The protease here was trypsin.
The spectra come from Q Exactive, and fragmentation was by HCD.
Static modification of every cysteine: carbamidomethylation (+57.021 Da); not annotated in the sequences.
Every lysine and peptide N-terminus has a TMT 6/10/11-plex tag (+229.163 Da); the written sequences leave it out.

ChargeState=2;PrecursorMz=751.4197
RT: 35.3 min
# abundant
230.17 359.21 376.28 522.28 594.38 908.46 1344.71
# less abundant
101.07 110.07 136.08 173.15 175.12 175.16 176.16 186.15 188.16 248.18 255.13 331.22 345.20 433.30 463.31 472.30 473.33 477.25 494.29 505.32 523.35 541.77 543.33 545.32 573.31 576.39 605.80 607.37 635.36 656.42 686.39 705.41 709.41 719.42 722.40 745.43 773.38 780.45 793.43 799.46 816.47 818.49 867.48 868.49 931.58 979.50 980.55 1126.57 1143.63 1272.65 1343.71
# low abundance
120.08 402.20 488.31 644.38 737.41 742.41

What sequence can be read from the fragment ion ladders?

In neutral form, the 2+ precursor at m/z 751.4197 has a mass of 1500.825 Da.

y series, read from the C-terminus, starting from water plus a proton (19.018):
y1 376.28: +357.26 = K(+229.16)
y2 523.35: +147.07 = F
y3 594.38: +71.03 = A
y4 709.41: +115.03 = D
y5 780.45: +71.04 = A
y6 867.48: +87.03 = S
y8 1143.63: +276.15 = a gap consistent with L/I + Y
From the end of the y ladder to the whole peptide (MH+): 358.20 = E with the terminal +229.16

With a proton (1.007) as the starting point, the b ladder from the N-terminus reads:
b1 359.21: +358.20 = E with the terminal +229.16
b2 522.28: +163.07 = Y
b3 635.36: +113.08 = L/I
b4 722.40: +87.04 = S
b5 793.43: +71.03 = A
b6 908.46: +115.03 = D
b7 979.50: +71.04 = A
b8 1126.57: +147.07 = F
Beyond the last b ion, up to the whole peptide (MH+, less water): 357.25 = K(+229.16)

Calculated mass 1500.823 Da; matched peptide EYLSADAFK. The masses do not tell L from I, so that choice is not read from the ladders.

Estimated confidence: high, 99%
Peak labels:
230.17: cleaved tag
376.28: y1
594.38: y3
359.21: b1
908.46: b6
522.28: b2
867.48: y6
635.36: b3
331.22: a1
136.08: Y immonium
722.40: b4
523.35: y2
979.50: b7
494.29: a2
1143.63: y8
709.41: y4
607.37: a3
780.45: y5
1126.57: b8
793.43: b5
120.08: F immonium